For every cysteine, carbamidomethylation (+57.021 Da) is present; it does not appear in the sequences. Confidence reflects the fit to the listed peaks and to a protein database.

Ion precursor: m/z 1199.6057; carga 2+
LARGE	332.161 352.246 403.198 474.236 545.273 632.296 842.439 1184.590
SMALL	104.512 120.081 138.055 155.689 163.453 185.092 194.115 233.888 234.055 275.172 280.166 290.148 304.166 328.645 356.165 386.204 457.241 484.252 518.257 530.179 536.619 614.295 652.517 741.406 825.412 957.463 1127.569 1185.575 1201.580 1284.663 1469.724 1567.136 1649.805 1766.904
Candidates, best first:
* (+42.01)-AAFAAASPSIWVGGLDPNLNEQK, probability 99%
Mods: acetylation on the N-terminus | Theoretical neutral mass: 2397.1965 Da | Intensity explained: 80% | Bonds covered: 12 of 22 | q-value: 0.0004 | Taxon: Trypanosoma brucei | Order taken from the database: A1-A2, P8-V12, G14-L15, P17-L19, N20-E21, Q22-K23
Assignments: 275.172 (y2 +QK), 518.257 (y4 +NE), 842.439 (y7 +PNL), 957.463 (y8 +D), 1127.569 (y10 +GL), 1184.590 (y11 +G), 1766.904 (y16), 185.092 (b2 +(+42.01)-AA), 332.161 (b3 +F), 403.198 (b4 +A), 474.236 (b5 +A), 545.273 (b6 +A), 386.204 (y3-H2O), 825.412 (y7-NH3), 614.295 (b7-H2O), 304.166 (a3), 290.148 (AFA internal), 120.081 (F immonium)

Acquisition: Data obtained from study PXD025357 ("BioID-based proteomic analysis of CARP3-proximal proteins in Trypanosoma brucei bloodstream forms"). Taxon: Trypanosoma brucei. The sample: material: cells; time: bloodstream form. Peptides were produced with trypsin as the protease. For these measurements the instrument was Q Exactive. Processing: isotope clusters collapsed and converted to charge 1; other peaks left as measured.